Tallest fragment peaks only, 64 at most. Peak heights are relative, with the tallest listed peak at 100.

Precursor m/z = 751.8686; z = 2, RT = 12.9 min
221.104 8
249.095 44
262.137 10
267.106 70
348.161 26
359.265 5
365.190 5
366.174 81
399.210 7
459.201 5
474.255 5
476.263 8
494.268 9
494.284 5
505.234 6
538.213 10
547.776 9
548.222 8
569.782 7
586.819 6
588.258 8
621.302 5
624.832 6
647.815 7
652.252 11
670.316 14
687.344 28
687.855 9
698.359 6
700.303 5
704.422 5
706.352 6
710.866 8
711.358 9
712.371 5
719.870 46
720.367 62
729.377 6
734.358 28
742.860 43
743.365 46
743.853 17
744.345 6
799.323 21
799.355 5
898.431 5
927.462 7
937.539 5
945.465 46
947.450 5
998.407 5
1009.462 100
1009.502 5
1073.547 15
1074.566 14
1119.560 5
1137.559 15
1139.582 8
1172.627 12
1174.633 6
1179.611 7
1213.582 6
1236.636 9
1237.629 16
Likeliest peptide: EHVKPLFNM[Oxidation]EDK
Chance of being right: 99%
Other contenders: none in contention
PTMs: oxidation on M9 | Precursor mass error: -0.6 ppm | Backbone bonds with an ion: 8 of 11 | Protein match: Bleomycin hydrolase (Blmh, Q8R016) | Position in protein: 256-267 | Organism: Mus musculus | Precursor neutral mass: 1501.723 Da
Marked peaks: 1009.462 -> y8 | 366.174 -> b3 | 267.106 -> b2 | 720.367 -> parent-CH4SO^2 isotope | 743.365 -> parent-H2O^2 isotope | 719.870 -> parent-CH4SO^2 | 945.465 -> y8-CH4SO | 249.095 -> b2-H2O | 742.860 -> parent-H2O^2 | 687.344 -> y11^2 | 348.161 -> b3-H2O | 799.323 -> y6 | 1137.559 -> y9 | 1172.627 -> y10-CH4SO | 652.252 -> y5 | 262.137 -> y2 | 538.213 -> y4 | 1236.636 -> y10 | 494.268 -> b4 | 547.776 -> b9-H2O^2 | 476.263 -> b4-H2O | 588.258 -> y5-CH4SO | 505.234 -> y8^2 | 1119.560 -> y9-H2O | 474.255 -> b8-H2O^2 | 621.302 -> b10^2

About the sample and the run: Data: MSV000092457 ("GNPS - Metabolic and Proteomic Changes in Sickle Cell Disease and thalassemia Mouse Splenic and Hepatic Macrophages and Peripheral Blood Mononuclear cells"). Organism of origin: Mus musculus. The sample: material: spleen macrophages; health: beta-thalassemia; genotype: Hbbth3/+ (heterozygous beta1/beta2 globin deletion). Enzyme: trypsin. Run on timsTOF Pro 2.